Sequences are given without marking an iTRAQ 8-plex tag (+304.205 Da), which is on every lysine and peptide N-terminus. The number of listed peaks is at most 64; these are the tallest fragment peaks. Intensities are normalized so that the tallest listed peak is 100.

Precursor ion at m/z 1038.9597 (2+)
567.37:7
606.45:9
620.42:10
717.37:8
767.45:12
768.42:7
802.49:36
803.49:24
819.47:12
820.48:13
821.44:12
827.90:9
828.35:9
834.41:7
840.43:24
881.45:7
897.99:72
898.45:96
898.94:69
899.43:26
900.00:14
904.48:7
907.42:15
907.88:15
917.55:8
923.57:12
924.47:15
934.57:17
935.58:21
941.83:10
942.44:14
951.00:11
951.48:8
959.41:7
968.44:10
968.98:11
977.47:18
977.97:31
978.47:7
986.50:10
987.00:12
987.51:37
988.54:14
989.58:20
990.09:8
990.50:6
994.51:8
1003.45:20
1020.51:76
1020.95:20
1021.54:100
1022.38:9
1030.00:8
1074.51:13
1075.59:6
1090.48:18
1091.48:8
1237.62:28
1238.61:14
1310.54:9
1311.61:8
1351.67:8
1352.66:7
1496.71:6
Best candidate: GGGGSFGYSYGGGSGGGFSAS, probability 0.90
PTMs: only the fixed ones
Elemental formula: C83[13C]7H125N24[15N]O32
Precursor error: -3.8 ppm
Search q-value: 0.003
Protein match: Keratin, type I cytoskeletal 9 (KRT9, P35527)
Location: 64-84
Cleavage: one end was not made by the enzyme
Fragment ions:
  620.42 b5
  767.45 b6
  768.42 b6 13C
  840.43 y11
  959.41 a8
  987.51 b8
  988.54 b8 13C
  1003.45 y12
  1030.00 parent-H2O 2+
  1074.51 b9
  1075.59 b9 13C
  1090.48 y13
  1091.48 y13 13C
  1237.62 b10
  1238.61 b10 13C
  1310.54 y15
  1311.61 y15 13C
  1351.67 b12
  1352.66 b12 13C

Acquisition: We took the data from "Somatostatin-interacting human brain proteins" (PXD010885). The sample derives from Homo sapiens. The peptides come from proteins digested with trypsin. MS/MS on Orbitrap Fusion ETD, fragmentation by CID. Fragment masses are of low resolution, good to about 0.5 m/z.